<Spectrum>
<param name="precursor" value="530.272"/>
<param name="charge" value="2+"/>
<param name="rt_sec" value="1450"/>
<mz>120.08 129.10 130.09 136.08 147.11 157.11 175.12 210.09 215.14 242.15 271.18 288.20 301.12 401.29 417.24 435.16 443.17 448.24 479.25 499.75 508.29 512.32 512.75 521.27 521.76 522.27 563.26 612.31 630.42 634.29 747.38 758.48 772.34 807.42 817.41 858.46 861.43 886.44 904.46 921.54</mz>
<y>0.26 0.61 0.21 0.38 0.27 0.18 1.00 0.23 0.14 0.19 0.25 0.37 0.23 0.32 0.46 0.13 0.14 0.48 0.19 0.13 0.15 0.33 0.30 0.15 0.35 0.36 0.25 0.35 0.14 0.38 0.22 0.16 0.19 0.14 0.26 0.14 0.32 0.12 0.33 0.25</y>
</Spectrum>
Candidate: [+42.0106]-RNLADC[+57.0215]LR
Match confidence: 0.90
Theoretical neutral mass: 1058.5291 Da | Bonds covered: 7 of 7 | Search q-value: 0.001 | Taxon: Homo sapiens | Measured neutral mass: 1058.529 Da | Residues whose order the peaks leave open: none
Peak identities: 175.12 -> y1 +R; 288.20 -> y2 +L; 448.24 -> y3 +C[+57.0215]; 563.26 -> y4 +D; 634.29 -> y5 +A; 747.38 -> y6 +L; 861.43 -> y7 +N; 612.31 -> b5; 772.34 -> b6 +C[+57.0215]; 157.11 -> y1-H2O; 271.18 -> y2-NH3; 521.27 -> parent-H2O²⁺; 521.76 -> parent-NH3²⁺

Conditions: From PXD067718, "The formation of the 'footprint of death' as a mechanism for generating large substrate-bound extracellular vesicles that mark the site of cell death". Sampled organism(s): Homo sapiens. Conditions of this sample: strain: A431; treatment: BH3-mimetic cocktail (ABT-737 plus S63845); dose: 2.5 µM ABT-737, 0.5 µM S63845. Digestion enzyme: trypsin. How were the spectra acquired? On Orbitrap Eclipse, using HCD.